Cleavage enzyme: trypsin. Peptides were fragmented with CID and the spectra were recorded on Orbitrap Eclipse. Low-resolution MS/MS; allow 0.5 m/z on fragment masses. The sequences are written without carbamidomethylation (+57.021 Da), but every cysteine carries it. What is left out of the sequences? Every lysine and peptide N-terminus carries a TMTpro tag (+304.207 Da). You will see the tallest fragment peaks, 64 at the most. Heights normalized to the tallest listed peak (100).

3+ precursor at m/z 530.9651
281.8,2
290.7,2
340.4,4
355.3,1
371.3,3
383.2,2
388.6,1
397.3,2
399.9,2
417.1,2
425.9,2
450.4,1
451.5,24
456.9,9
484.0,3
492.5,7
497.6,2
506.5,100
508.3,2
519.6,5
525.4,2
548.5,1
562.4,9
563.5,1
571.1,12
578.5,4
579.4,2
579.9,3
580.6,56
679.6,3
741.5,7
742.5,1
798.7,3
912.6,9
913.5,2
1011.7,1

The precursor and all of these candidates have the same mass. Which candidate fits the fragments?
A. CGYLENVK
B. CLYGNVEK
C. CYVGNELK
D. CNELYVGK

B, that is, CLYGNVEK. Number of matched b and y ions: 4 for A, 13 for B, 2 for C and 5 for D.

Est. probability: 99%
Fragment matches:
ion	m/z
y(3)^2	340.4
y(4)^2	397.3
b(4)^2	399.9
y(5)^2	425.9
y(1)	451.5
b(5)^2	456.9
b(6)-H2O^2	497.6
b(6)^2	506.5
b(7)^2	571.1
b(2)	578.5
y(2)	580.6
y(3)	679.6
b(3)	741.5
b(3)+i	742.5
b(4)	798.7
b(5)	912.6
b(5)+i	913.5
b(6)	1011.7